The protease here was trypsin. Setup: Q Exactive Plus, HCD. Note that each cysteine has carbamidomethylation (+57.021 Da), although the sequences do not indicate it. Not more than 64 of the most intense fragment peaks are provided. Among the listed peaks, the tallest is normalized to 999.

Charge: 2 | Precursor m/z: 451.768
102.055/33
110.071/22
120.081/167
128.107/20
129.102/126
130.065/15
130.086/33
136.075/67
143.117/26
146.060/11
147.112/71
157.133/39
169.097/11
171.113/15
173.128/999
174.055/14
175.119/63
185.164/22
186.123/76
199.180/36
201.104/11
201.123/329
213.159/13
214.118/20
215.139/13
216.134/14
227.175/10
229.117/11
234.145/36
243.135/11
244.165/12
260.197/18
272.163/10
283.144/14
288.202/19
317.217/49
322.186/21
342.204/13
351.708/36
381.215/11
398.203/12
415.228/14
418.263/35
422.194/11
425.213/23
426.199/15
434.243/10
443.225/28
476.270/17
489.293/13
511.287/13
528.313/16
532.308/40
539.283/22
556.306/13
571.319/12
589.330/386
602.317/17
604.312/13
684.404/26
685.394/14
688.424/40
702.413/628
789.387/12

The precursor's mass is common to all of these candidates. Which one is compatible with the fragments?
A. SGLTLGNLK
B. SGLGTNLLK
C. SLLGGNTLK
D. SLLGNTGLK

The answer is D. Ion types: b and y; matched: 3 for A, 3 for B, 7 for C and 9 for D.

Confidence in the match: 99%
Peak labels: 129.102 is y1-H2O; 130.086 is y1-NH3; 143.117 is internal-LG-CO; 147.112 is y1; 171.113 is internal-LG; 173.128 is a2; 199.180 is internal-LL-CO; 201.123 is b2; 227.175 is internal-LL; 260.197 is y2; 317.217 is y3; 351.708 is y7^2; 418.263 is y4; 532.308 is y5; 571.319 is y6-H2O; 589.330 is y6; 684.404 is y7-H2O; 685.394 is y7-NH3; 702.413 is y7